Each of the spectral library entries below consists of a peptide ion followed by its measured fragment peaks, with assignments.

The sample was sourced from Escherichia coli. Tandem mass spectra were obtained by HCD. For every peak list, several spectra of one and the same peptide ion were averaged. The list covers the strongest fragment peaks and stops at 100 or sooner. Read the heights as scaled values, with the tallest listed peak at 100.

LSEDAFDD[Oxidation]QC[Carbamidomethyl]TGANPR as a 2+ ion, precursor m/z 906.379
127.396   3 / 129.102   10 / 130.086   3 / 136.062   37 / 147.113   7 / 152.057   3
155.118   2 / 173.128   16 <a2> / 175.119   15 <y1> / 183.113   19 <b2-H2O> / 187.071   9 / 189.086   2
191.117   4 / 199.071   8 / 201.123   19 <b2> / 217.082   16 / 219.113   3 / 227.066   3
232.082   3 / 241.081   3 / 244.092   3 / 245.077   3 / 251.068   3 / 255.145   7 <y2-NH3>
261.127   8 / 272.156   2 / 272.171   63 <y2> / 284.160   2 / 298.104   3 <internal EDA-H2O> / 302.043   14
303.219   12 / 312.155   11 <b3-H2O> / 314.098   7 <internal SED-H2O> / 316.113   4 <internal EDA> / 330.059   7 / 332.108   35 <internal SED>
348.069   4 / 355.070   3 / 359.027   4 / 364.165   3 / 369.187   3 <y3-NH3> / 375.150   3
385.134   14 / 386.213   22 <y3> / 400.018   3 / 403.145   27 <internal SEDA> / 413.128   2 / 417.175   3
427.183   8 <b4-H2O> / 428.036   15 / 445.195   14 <b4> / 449.166   7 <internal DAFD> / 457.251   9 <y4> / 471.208   8
488.234   9 <a5> / 496.041   2 / 498.218   7 <b5-H2O> / 508.002   8 / 514.050   43 / 514.273   25 <y5>
516.230   9 <b5> / 522.224   2 / 532.201   7 / 550.213   4 / 615.319   22 <y6> / 618.277   3
637.291   2 / 645.286   3 <b6-H2O> / 649.106   24 / 652.833   3 / 663.298   2 <b6> / 665.239   3
666.332   3 / 667.318   4 / 684.341   65 / 715.236   3 / 778.331   3 <b7> / 795.372   11
812.398   40 / 821.445   14 / 835.440   3 / 848.866   2 / 857.870   9 / 897.852   12
927.427   47 / 968.424   2 / 1024.439   3 / 1025.427   3 / 1042.453   87 / 1042.547   3
1091.431   3 / 1146.592   100 / 1149.458   3 <y10> / 1172.503   3 / 1189.523   71 / 1238.502   2
1260.557   26 / 1375.583   22 / 1504.633   3 / 1505.610   2
Estimated probability: 0.99

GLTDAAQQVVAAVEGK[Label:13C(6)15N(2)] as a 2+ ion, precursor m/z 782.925
90.095   45 / 101.071   30 <imm. Q> / 102.055   11 <imm. E> / 110.071   22 / 115.087   10 / 120.081   63
129.066   13 / 129.102   19 / 136.075   29 / 137.103   18 / 137.116   50 <y1-H2O> / 141.066   9
143.081   14 / 143.118   100 <a2> / 155.081   14 / 155.127   22 <y1> / 157.133   7 / 158.092   7
159.076   13 / 159.091   7 / 169.060   7 / 169.133   20 / 171.076   9 / 173.128   14
175.119   8 / 183.112   10 / 183.149   7 / 185.127   14 / 186.087   10 / 189.087   10
194.137   13 <y2-H2O> / 197.128   26 / 199.071   11 / 199.144   9 / 199.180   11 / 200.102   24
200.139   11 / 201.123   16 / 211.144   7 / 212.102   13 / 212.148   66 <y2> / 213.087   9
215.139   11 / 217.081   44 / 226.118   8 / 228.134   18 / 229.118   12 / 233.164   8
239.113   11 / 240.097   18 / 244.092   11 / 254.149   19 <b3-H2O> / 257.124   20 / 258.108   11 <internal DAA>
270.108   12 <internal TDA-H2O> / 270.180   12 <internal VVA> / 271.139   9 <internal AAQ> / 272.159   15 <b3> / 288.118   31 <internal TDA> / 299.170   8
310.175   9 / 311.134   7 / 311.170   9 / 312.155   11 / 313.223   10 / 315.129   10
323.180   61 <y3-H2O> / 325.186   8 / 327.129   8 / 327.202   9 <internal QVV> / 328.161   16 <internal AQQ> / 339.165   23
341.190   42 <y3> / 345.139   9 / 369.176   13 <b4-H2O> / 370.207   7 / 371.191   9 <internal AAVE> / 381.212   15
398.166   7 / 398.239   7 <internal QVVA> / 410.202   7 / 413.201   9 / 427.229   11 <internal AQQV> / 438.233   16
440.213   13 <b5-H2O> / 440.258   31 <y4> / 452.249   14 / 458.223   8 <b5> / 469.276   10 / 498.266   8
509.270   16 / 511.251   9 <b6-H2O> / 511.295   33 <y5> / 580.307   9 / 582.332   46 <y6> / 644.858   8
681.401   31 <y7> / 780.469   17 <y8> / 882.549   14 / 908.527   8 <y9>
Estimated probability: 0.99